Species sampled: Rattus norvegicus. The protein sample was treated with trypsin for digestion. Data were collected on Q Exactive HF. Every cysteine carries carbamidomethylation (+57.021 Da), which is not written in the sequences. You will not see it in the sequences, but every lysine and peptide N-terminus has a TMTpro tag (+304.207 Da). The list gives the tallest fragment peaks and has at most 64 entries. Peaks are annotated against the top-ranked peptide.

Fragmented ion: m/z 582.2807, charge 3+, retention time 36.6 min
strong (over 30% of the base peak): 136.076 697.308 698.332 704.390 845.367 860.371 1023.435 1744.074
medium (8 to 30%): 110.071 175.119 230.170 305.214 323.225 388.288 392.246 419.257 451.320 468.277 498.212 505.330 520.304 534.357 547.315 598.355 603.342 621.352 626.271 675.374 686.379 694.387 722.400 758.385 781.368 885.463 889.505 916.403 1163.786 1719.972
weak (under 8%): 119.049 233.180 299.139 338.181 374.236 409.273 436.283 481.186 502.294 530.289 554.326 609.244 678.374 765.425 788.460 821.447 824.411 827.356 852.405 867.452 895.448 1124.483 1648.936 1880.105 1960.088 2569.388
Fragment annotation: 136.076 = immonium Y | 175.119 = y1 | 305.214 = whole tag | 338.181 = y2 | 392.246 = b1 | 481.186 = y3-NH3 | 498.212 = y3 | 502.294 = b2-H2O | 520.304 = b2 | 603.342 = b3-H2O | 609.244 = y4-NH3 | 621.352 = b3 | 626.271 = y4 | 697.308 = y5 | 704.390 = b4-H2O | 722.400 = b4 | 860.371 = y6 | 867.452 = b5-H2O | 885.463 = b5 | 1023.435 = y7 | 1124.483 = y8
Likeliest peptide: SQTTYYAQCYR
Posterior probability: 0.99
Alternative assignments: none
Chemical formula: C70[13C]7H114N18[15N]2O24S
Precursor mass error: -0.5 ppm
Explained intensity: 47%
Cleavages seen: 10 of 10
From protein: Endophilin-B2 (Sh3glb2, Q5PPJ9)
Taxon: Rattus norvegicus
Observed mass: 1743.820 Da
Residues the ladder does not order: none